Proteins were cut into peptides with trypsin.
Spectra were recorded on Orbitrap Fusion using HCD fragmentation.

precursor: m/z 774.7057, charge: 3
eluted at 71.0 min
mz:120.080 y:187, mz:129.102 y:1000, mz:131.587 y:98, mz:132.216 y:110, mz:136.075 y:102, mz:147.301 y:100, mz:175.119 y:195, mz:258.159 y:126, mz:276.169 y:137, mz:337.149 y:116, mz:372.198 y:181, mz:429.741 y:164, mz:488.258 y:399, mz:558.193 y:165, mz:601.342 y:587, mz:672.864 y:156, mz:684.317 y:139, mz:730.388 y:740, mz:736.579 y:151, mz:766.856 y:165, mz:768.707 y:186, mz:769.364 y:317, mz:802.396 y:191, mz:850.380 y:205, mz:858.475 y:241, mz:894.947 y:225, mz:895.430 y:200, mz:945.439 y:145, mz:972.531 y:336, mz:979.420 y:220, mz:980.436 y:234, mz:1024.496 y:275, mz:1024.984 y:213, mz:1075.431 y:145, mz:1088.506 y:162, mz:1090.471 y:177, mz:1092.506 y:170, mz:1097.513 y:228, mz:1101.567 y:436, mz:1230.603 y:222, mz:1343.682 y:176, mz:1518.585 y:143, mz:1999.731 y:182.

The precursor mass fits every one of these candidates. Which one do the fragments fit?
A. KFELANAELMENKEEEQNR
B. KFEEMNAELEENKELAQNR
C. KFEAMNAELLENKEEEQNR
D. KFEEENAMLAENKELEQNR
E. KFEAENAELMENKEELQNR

Selected: B, KFEEMNAELEENKELAQNR.

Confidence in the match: confident
Fragment annotation:
y6 730.388
y5 601.342
y9 1101.567
y4 488.258
y8 972.531
y7 858.475
y18++ 1097.513
y15++ 894.947
y10 1230.603
b8 979.420
b7 850.380
y1 175.119
imm(F) 120.080
precursor-H2O+++ 768.707
y11 1343.682
b9 1092.506
y7++ 429.741
y18-H2O++ 1088.506
b2 276.169
b2-H2O 258.159